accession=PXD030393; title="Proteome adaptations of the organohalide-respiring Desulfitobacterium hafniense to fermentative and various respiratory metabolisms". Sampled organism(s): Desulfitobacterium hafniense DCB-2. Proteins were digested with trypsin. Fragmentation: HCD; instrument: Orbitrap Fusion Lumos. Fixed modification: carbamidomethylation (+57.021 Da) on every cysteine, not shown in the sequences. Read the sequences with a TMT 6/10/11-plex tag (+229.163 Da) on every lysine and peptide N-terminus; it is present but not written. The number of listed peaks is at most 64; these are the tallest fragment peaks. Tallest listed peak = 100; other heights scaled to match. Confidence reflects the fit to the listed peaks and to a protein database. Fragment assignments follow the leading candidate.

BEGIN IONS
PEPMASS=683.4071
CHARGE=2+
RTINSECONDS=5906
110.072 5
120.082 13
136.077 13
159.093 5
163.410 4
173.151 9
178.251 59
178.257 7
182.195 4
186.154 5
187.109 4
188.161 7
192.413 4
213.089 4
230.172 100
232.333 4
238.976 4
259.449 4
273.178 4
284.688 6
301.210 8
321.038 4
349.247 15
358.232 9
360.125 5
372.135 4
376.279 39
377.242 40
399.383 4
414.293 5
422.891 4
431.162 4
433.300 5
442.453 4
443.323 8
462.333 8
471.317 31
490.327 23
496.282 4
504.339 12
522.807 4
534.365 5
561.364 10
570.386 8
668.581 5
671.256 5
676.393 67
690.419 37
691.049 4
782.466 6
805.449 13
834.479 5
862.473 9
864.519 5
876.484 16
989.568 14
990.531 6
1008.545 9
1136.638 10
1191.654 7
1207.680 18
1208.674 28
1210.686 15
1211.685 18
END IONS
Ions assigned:
120.082: F immonium
159.093: W immonium
230.172: cleaved tag
349.247: a1
376.279: y1
377.242: b1
462.333: a2
490.327: b2
504.339: y2
561.364: b3
676.393: b4
690.419: y3
805.449: y4
834.479: a5
862.473: b5
876.484: y5
989.568: y6
990.531: b6
Leading candidate: FLADWQK 99%
Mods: only the fixed ones
Intensity explained: 52%
Bond coverage: 6 of 6
From protein: Probable transaldolase (tal, B8FZ81)
Position in protein: 205-211
Residues the ladder does not order: none